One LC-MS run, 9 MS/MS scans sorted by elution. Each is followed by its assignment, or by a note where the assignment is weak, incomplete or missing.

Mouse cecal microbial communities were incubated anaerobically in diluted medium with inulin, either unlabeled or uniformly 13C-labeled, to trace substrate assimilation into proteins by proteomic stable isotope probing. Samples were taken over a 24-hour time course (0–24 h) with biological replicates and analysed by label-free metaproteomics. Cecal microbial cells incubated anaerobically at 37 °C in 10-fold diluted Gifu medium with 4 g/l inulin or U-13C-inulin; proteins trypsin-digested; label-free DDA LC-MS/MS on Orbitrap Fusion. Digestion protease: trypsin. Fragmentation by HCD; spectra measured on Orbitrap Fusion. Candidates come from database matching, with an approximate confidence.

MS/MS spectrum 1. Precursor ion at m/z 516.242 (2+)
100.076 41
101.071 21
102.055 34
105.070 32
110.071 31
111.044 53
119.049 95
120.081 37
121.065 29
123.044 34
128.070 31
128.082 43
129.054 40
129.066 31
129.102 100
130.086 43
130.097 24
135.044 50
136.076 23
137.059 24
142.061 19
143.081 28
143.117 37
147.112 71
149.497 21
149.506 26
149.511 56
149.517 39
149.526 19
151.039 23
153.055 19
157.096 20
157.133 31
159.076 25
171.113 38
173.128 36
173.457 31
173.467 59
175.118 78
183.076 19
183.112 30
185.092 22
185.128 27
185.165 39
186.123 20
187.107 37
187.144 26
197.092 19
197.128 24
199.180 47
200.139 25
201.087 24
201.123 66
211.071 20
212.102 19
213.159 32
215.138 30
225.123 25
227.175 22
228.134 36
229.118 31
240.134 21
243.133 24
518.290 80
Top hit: unidentified
Observed mass: 1030.469 Da

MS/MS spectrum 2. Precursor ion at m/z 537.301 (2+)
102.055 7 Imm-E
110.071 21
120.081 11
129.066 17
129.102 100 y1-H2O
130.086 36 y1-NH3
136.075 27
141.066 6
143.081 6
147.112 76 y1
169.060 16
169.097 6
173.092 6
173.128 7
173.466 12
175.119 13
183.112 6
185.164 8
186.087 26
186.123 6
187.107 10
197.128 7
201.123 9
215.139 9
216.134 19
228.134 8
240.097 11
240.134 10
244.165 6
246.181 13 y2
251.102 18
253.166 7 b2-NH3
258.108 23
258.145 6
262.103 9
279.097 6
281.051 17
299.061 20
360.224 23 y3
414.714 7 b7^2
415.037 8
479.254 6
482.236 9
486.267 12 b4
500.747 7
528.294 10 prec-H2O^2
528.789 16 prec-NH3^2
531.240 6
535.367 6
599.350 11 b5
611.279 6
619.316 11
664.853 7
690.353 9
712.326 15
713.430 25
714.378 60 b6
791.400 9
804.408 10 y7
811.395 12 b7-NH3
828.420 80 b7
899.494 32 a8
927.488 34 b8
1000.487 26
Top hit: LRSEIDNVK
Confidence: 90%
Chemical formula: C45H80N14O16 | Explained intensity: 51% | Observed mass: 1072.587 Da

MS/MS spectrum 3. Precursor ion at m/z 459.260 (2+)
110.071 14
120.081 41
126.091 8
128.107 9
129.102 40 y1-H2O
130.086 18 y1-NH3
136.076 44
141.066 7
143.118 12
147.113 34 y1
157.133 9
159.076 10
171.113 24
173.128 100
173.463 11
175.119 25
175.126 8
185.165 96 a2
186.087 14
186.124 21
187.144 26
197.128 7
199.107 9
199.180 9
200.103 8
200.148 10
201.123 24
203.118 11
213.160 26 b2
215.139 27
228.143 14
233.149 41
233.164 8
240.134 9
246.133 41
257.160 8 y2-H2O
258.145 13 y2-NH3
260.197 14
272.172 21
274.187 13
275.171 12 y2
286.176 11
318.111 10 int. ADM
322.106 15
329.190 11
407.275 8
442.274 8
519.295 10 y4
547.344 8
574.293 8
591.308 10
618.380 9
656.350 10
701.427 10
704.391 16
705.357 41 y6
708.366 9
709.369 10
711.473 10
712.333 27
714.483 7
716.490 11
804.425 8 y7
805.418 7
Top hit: LVADMLQK
Confidence: 85%
Chemical formula: C40H72N10O12S | Explained intensity: 27% | Observed mass: 916.505 Da

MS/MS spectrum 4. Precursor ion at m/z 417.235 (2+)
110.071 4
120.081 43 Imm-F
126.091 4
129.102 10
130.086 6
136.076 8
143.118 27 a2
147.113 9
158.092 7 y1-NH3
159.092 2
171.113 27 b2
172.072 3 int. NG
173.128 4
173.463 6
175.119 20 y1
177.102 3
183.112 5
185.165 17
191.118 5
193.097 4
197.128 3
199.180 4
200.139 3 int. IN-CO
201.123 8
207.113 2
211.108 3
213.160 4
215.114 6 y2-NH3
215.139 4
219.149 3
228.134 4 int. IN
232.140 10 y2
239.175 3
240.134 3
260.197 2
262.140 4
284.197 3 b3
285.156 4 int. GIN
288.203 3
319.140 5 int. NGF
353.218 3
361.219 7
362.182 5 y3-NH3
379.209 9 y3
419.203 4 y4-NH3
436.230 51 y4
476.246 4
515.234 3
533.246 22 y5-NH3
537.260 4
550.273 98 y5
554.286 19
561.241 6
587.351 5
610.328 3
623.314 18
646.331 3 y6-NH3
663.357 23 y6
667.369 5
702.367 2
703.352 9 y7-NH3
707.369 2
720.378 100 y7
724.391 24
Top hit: IGINGFGR
Confidence: 98%
Chemical formula: C37H60N12O10 | Explained intensity: 67% | Observed mass: 832.455 Da

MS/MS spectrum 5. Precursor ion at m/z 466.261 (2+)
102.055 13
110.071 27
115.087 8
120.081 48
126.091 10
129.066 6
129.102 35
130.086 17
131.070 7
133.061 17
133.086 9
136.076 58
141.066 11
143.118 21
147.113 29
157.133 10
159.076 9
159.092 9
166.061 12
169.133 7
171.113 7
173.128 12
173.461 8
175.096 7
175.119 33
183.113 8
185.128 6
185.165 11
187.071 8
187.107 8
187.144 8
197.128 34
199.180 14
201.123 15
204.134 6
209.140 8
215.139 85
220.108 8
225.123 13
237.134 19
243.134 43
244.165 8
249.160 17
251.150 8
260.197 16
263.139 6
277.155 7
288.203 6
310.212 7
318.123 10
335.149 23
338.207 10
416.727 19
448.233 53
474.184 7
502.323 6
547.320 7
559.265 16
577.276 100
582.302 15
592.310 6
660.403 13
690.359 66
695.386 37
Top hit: no confident match
Observed mass: 930.507 Da

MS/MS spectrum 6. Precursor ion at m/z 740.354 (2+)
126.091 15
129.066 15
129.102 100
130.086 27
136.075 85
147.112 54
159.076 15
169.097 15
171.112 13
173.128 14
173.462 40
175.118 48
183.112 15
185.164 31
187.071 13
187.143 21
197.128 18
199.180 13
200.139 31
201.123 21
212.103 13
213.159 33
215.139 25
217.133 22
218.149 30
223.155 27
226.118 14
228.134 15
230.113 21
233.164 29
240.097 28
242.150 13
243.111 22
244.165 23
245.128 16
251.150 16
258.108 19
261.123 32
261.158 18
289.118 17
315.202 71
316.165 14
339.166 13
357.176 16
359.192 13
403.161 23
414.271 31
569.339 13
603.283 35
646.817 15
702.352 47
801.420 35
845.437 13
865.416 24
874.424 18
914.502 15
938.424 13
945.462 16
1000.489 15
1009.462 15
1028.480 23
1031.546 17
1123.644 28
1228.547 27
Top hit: no confident match
Observed mass: 1478.693 Da

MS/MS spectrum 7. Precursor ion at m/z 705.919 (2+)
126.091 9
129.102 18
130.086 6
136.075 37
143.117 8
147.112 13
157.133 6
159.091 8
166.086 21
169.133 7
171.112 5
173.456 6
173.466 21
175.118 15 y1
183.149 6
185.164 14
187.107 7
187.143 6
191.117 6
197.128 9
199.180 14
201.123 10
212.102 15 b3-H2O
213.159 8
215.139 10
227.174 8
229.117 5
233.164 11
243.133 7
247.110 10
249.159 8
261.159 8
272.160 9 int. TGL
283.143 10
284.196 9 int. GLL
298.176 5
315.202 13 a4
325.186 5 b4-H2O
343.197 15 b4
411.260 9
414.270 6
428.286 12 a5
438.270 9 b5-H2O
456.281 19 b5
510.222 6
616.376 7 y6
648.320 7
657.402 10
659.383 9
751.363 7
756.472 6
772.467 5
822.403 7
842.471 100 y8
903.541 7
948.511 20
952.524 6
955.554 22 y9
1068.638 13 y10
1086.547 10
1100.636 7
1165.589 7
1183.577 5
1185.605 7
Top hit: ATGLLIPESGILAR
Confidence: 90%
Chemical formula: C63H111N17O19 | Explained intensity: 36% | Observed mass: 1409.823 Da

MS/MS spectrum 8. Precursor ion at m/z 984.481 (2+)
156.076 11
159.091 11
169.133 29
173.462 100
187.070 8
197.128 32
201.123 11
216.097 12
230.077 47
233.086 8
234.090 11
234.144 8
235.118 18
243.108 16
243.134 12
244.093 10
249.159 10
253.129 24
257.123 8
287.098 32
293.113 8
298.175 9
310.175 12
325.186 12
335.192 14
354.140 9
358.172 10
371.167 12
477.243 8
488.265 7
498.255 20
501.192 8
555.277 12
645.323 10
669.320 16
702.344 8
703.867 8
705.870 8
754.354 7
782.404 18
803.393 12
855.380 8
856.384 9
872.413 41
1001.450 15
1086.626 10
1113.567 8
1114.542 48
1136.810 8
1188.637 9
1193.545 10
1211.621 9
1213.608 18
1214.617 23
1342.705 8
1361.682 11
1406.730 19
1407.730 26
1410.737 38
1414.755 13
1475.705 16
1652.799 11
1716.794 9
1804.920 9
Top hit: no confident match
Observed mass: 1966.947 Da

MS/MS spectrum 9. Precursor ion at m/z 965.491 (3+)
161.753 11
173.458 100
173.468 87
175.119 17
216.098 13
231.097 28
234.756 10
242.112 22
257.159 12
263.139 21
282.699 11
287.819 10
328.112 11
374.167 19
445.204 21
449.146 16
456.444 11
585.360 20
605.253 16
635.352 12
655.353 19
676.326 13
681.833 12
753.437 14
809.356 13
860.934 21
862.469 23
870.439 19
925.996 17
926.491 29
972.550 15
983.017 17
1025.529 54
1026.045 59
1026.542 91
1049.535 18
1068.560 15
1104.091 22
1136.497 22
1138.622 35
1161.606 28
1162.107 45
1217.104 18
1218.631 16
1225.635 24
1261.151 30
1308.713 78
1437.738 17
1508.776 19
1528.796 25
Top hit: unidentified
Observed mass: 2893.451 Da